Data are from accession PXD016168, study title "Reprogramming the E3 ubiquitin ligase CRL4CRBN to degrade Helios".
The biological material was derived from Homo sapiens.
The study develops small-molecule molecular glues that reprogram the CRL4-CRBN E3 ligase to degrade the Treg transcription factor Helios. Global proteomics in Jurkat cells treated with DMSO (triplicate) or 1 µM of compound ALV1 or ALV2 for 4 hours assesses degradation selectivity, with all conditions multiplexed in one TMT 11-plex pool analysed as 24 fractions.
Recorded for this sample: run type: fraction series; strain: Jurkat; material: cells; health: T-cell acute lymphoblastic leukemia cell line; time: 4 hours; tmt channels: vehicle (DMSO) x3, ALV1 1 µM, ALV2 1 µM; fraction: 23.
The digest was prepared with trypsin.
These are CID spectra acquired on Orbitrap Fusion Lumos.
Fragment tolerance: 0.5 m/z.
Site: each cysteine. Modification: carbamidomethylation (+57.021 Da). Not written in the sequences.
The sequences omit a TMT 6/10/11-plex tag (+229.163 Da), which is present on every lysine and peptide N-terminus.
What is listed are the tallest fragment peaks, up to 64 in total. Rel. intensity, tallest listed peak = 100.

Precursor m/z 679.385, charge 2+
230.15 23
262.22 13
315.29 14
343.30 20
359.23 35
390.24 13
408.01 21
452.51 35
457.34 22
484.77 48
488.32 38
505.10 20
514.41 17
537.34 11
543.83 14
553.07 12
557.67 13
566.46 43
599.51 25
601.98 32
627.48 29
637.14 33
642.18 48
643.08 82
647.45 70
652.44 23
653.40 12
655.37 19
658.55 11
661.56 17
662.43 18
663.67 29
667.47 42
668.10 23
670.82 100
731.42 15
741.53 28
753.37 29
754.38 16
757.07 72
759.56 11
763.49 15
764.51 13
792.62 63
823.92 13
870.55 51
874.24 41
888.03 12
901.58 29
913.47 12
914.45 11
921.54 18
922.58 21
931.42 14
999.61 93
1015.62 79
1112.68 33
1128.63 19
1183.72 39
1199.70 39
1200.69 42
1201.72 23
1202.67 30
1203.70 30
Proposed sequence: LNGLNEEIAR
Estimated confidence: 0.99
Other candidates: none
PTMs: only the fixed ones; Share of listed intensity explained: 34%; Bonds covered: 9 of 9; Protein match: Kinetochore protein NDC80 homolog (NDC80, O14777); Position in protein: 328-337; Taxon: Homo sapiens; Neutral mass: 1356.755 Da
Ions assigned: a1 = 315.29; b1 = 343.30; y3 = 359.23; b2 = 457.34; y4 = 488.32; b3 = 514.41; a4 = 599.51; b4 = 627.48; parent-H2O++ = 670.82; y6 = 731.42; b5 = 741.53; b6 = 870.55; y8 = 901.58; b7 = 999.61; y9 = 1015.62; b8 = 1112.68; b9 = 1183.72